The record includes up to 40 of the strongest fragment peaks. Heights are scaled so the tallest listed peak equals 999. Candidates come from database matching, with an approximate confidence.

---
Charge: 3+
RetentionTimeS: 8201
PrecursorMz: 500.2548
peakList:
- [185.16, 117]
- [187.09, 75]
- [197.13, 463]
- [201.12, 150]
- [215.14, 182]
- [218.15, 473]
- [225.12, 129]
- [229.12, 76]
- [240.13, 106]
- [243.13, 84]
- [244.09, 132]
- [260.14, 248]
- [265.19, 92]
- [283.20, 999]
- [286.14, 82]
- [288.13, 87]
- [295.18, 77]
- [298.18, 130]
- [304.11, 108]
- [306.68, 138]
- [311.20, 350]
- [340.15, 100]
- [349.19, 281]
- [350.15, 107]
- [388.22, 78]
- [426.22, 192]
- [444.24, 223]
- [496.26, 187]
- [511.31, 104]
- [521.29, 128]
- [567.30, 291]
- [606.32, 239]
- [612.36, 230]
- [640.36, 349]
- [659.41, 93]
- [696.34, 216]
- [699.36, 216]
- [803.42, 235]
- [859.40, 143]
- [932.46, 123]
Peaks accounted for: {"y2": 218.15, "y3": 349.19, "y4": 496.26, "y5": 567.30, "y6": 696.34, "y7": 859.40, "y10^2": 606.32, "y11^2": 699.36, "b2": 288.13, "b3": 444.24, "b5": 640.36, "b6": 803.42, "b7": 932.46, "y2-NH3": 201.12, "b3-H2O": 426.22, "a2": 260.14, "a5": 612.36, "internal PV": 197.13, "internal AFM": 350.15}
Sequence: TWRPVYEAFMAK (confidence 0.99)
Modified residues: none | Calculated monoisotopic mass: 1497.7439 Da | Cleavages seen: 9 of 11 | Taxon: Chlorobaculum tepidum | Residues the ladder does not order: P4-V5, A11-K12

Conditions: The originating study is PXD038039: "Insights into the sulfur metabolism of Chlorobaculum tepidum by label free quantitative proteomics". The sample analysed here came from Chlorobaculum tepidum TLS. Experimental condition: material: whole cell lysate; time: 40 hours post incubation. Protein cleavage by trypsin. Fragmentation type: HCD.